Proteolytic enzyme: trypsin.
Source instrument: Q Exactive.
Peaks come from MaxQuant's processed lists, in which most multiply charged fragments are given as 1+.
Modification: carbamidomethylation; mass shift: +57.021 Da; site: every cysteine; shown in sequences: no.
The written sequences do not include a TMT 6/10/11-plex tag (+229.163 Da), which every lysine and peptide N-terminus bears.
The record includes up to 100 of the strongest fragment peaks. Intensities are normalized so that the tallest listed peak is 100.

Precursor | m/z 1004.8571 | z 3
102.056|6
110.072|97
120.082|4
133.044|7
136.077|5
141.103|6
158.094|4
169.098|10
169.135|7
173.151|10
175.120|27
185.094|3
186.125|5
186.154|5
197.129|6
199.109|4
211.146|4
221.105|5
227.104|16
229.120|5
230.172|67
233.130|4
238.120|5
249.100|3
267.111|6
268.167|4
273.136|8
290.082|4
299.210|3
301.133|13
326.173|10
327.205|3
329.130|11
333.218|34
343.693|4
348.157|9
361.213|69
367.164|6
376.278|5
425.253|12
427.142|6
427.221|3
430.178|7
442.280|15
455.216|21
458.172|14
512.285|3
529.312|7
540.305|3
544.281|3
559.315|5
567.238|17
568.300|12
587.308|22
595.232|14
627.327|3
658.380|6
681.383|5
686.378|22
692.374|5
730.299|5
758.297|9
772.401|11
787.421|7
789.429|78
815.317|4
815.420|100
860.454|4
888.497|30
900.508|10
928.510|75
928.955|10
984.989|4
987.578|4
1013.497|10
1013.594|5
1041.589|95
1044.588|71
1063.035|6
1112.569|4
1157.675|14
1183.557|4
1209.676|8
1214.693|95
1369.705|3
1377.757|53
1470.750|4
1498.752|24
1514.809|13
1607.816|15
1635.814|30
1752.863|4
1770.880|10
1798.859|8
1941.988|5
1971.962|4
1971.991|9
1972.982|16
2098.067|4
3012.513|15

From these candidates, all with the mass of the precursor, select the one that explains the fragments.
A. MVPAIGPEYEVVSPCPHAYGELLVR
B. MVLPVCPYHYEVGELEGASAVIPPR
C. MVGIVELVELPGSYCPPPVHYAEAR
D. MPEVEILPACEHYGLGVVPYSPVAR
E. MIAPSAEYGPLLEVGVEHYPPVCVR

D; MPEVEILPACEHYGLGVVPYSPVAR. How many b and y ions match? 5 for A, 2 for B, 2 for C, 28 for D and 2 for E.

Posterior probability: 0.99
Marked peaks: 102.056 (immonium E), 110.072 (immonium H), 133.044 (immonium C(cam)), 136.077 (immonium Y), 141.103 (internal PA-CO), 158.094 (y1-NH3+), 169.098 (internal PA), 169.135 (internal VP-CO), 175.120 (y1+), 185.094 (internal SP), 197.129 (internal VP), 199.109 (internal PE-CO), 211.146 (internal LP), 227.104 (internal PE), 229.120 (internal EV), 230.172 (cleaved tag), 249.100 (internal EH-H2O), 267.111 (internal EH), 268.167 (internal PVA), 273.136 (internal HY-CO), 290.082 (internal CE), 301.133 (internal HY), 326.173 (internal PEV), 327.205 (internal GLGV), 329.130 (internal PAC), 333.218 (a1+), 348.157 (internal PYS), 361.213 (b1+), 425.253 (y4-NH3+), 427.142 (internal CEH), 442.280 (y4+), 455.216 (internal PEVE), 458.172 (internal PACE), 512.285 (y5-NH3+), 529.312 (y5+), 544.281 (internal PYSPV), 559.315 (a3+), 568.300 (internal PEVEI), 587.308 (b3+), 595.232 (internal PACEH), 658.380 (a4+), 681.383 (internal PEVEIL), 686.378 (b4+), 692.374 (y6+), 758.297 (internal PACEHY), 772.401 (y7-NH3+), 787.421 (a5+), 789.429 (y7+), 815.420 (b5+), 888.497 (y8+), 900.508 (a6+), 928.510 (b6+), 928.955 (y17-H2O++), 984.989 (b15++), 987.578 (y9+), 1013.497 (b16++), 1013.594 (a7+), 1041.589 (b7+), 1044.588 (y10+), 1063.035 (b17++), 1112.569 (b18++), 1157.675 (y11+), 1209.676 (b9+), 1214.693 (y12+), 1369.705 (b10+), 1377.757 (y13+), 1470.750 (a11+), 1498.752 (b11+), 1514.809 (y14+), 1607.816 (a12+), 1635.814 (b12+), 1770.880 (a13+), 1798.859 (b13+), 1971.962 (y18+)